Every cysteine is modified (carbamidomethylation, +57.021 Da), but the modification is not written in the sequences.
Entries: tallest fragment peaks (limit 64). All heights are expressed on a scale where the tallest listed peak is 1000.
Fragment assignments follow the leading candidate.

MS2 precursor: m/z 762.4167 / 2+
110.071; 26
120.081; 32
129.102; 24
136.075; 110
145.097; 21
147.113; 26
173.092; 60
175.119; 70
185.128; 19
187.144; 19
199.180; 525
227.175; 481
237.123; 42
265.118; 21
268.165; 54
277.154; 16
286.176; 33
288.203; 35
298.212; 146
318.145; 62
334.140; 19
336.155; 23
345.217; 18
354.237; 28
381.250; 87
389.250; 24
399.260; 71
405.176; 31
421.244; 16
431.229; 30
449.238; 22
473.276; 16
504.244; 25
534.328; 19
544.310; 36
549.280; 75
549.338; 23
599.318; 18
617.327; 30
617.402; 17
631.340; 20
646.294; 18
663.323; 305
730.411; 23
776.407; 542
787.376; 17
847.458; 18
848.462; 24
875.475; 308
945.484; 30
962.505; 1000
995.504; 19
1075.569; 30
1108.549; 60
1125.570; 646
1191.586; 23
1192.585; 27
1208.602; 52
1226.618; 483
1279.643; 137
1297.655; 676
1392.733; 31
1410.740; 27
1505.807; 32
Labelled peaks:
136.075 → Y immonium
145.097 → int. AT-CO
173.092 → int. AT
175.119 → y1+
185.128 → int. LA
199.180 → a2+
227.175 → b2+
237.123 → int. TY-CO
265.118 → int. TY
268.165 → int. LAT-H2O
286.176 → int. LAT
288.203 → y2+
298.212 → b3+
318.145 → int. ATY-H2O
336.155 → int. ATY
381.250 → b4-H2O+
389.250 → y3+
399.260 → b4+
449.238 → int. LATY
544.310 → b5-H2O+
549.280 → y4+
631.340 → b6-H2O+
646.294 → y5-NH3+
663.323 → y5+
730.411 → b7-H2O+
776.407 → y6+
875.475 → y7+
945.484 → y8-NH3+
962.505 → y8+
1108.549 → y9-NH3+
1125.570 → y9+
1208.602 → y10-H2O+
1226.618 → y10+
1279.643 → y11-H2O+
1297.655 → y11+
1392.733 → y12-H2O+
1410.740 → y12+
Best match: LLATYSVLNCTLR, probability 0.99
Calculated monoisotopic mass: 1522.8177 Da
Error: +0.7 ppm
Matched intensity: 91%
Order not shown by the fragments: none

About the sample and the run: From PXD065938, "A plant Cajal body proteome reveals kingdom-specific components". Taxonomy: Nicotiana benthamiana. Experimental condition: material: leaf nuclear fractions and isolated Cajal bodies; extract: fluorescence-activated sorted nuclei and particles, crosslink reversed; method: label-free, Orbitrap Exploris 480, top20 HCD; pooled peak list. The enzyme used for digestion was trypsin. Fragment peaks have been charge-reduced to 1+ wherever their charge could be determined.